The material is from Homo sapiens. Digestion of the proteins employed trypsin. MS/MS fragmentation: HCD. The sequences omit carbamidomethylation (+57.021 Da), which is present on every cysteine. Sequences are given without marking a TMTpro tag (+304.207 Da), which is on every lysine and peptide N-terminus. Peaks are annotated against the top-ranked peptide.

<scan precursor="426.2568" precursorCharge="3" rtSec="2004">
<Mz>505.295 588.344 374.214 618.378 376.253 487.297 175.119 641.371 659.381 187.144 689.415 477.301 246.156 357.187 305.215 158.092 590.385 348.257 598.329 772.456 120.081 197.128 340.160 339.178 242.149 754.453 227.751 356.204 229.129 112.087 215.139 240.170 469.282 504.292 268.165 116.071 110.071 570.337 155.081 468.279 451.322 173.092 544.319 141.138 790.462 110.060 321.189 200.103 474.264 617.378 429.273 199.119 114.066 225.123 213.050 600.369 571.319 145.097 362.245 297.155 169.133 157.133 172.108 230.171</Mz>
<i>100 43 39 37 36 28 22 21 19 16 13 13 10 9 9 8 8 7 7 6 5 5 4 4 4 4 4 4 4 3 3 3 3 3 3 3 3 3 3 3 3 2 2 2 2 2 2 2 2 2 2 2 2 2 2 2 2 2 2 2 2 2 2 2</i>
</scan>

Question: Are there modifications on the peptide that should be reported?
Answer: No, none to report.

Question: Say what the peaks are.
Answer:
175.119 → y1+ +R
246.156 → y2+ +A
374.214 → y3+ +Q
487.297 → y4+ +L
588.344 → y5+ +T
659.381 → y6+ +A
376.253 → b1+ +A
505.295 → b2+ +E
618.378 → b3+ +L
689.415 → b4+ +A
790.462 → b5+ +T
158.092 → y1-NH3+
229.129 → y2-NH3+
356.204 → y3-H2O+
357.187 → y3-NH3+
570.337 → y5-H2O+
571.319 → y5-NH3+
641.371 → y6-H2O+
321.189 → y6-H2O++
754.453 → y7-H2O+
600.369 → b3-H2O+
348.257 → a1+
477.301 → a2+
590.385 → a3+
145.097 → internal AT-CO
155.081 → internal AT-H2O
172.108 → internal QA-CO
173.092 → internal AT
187.144 → internal TL-CO
197.128 → internal TL-H2O
200.103 → internal QA
215.139 → internal TL
242.149 → internal LQ
112.087 → Imm-R-NH3
305.215 → whole tag

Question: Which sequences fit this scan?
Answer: AELATLQAR
Certainty: 99%
Next best: none in contention

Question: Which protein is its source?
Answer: Centrosomal protein of 131 kDa (CEP131, Q9UPN4), residues 1020 to 1028.